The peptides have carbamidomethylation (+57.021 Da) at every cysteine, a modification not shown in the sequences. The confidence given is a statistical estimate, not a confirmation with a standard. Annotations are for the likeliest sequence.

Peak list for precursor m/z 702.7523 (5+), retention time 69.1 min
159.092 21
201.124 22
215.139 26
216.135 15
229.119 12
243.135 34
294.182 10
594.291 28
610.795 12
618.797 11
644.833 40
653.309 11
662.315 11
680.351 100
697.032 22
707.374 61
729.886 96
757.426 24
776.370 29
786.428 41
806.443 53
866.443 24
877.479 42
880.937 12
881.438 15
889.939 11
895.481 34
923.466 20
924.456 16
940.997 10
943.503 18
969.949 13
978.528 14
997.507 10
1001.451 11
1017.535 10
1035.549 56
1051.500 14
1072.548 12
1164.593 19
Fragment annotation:
895.481	y7
644.833	y11 2+
680.351	y12 2+
729.886	y13 2+
786.428	y14 2+
866.443	y15 2+
923.466	y16 2+
243.135	b2
1051.500	b10
618.797	b12 2+
662.315	b13 2+
776.370	b15 2+
889.939	b17 2+
969.949	b18 2+
653.309	b13-H2O 2+
215.139	a2
201.124	int(SL)
229.119	int(LD)
159.092	W immonium
Call: IETSPSHVAEGQSLDLNCLVAGQAHPQISWHK
ID confidence: 0.90
Also possible: none in contention
Elemental formula: C152H237N45O49S
Calculated mass: 3508.7158 Da
Explained intensity: 55%
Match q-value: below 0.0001
Observed mass: 3508.725 Da

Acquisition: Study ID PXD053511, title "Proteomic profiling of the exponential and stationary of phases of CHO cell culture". Sample organism: Cricetulus griseus. Sample details: strain: CHO-K1GS (non-antibody producing); material: cell pellet; medium: CD FortiCHO with 4 mM L-glutamine; treatment: cycloheximide before harvest; dose: 100 µg/ml for 5 min; time: 96 h (exponential phase). Proteins were digested with trypsin. Fragmentation was carried out by HCD, with Orbitrap Eclipse as the instrument.